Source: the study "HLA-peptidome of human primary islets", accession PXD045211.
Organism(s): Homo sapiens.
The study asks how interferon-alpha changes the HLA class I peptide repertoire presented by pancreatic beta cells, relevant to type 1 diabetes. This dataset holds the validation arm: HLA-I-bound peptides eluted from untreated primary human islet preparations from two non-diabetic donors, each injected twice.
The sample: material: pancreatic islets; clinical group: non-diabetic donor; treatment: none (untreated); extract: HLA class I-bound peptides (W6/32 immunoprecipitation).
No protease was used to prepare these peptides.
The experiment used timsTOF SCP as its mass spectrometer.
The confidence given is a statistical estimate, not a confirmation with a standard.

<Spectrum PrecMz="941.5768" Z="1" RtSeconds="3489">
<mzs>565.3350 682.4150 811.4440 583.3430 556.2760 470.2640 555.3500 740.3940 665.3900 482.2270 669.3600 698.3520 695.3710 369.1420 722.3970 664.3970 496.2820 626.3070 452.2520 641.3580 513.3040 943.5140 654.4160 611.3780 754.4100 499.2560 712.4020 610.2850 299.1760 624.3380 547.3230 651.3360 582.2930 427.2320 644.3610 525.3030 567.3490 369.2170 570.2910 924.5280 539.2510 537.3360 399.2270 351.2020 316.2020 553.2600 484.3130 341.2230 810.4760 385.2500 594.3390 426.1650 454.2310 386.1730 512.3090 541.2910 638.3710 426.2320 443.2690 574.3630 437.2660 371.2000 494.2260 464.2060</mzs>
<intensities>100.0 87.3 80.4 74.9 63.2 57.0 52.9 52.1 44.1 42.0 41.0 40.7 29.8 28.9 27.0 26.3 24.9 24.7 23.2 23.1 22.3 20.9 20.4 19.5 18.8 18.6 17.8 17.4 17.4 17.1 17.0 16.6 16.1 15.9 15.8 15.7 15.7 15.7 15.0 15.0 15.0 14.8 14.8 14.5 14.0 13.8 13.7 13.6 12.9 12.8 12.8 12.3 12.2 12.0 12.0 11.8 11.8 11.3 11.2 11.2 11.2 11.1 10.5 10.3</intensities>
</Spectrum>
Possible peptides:
1. APTVTLVQL (confident)
Chemical formula: C43H76N10O13; Theoretical neutral mass: 940.5593 Da; Precursor mass error: +10.8 ppm; Bonds covered: 5 of 8; Protein match: Cyclic AMP-responsive element-binding protein 1 (CREB1, P16220); Location: 50-58
Assigned peaks:
y3-18	341.2230
b4-18	351.2020
b4	369.2170
internal PTVT	399.2270
b5-18	452.2520
b5	470.2640
internal PTVTL	512.3090
y5-18	555.3500
b6-18	565.3350
b6	583.3430
internal PTVTLV	611.3780
y6-18	654.4160
b7-18	664.3970
b7	682.4150
b8	810.4760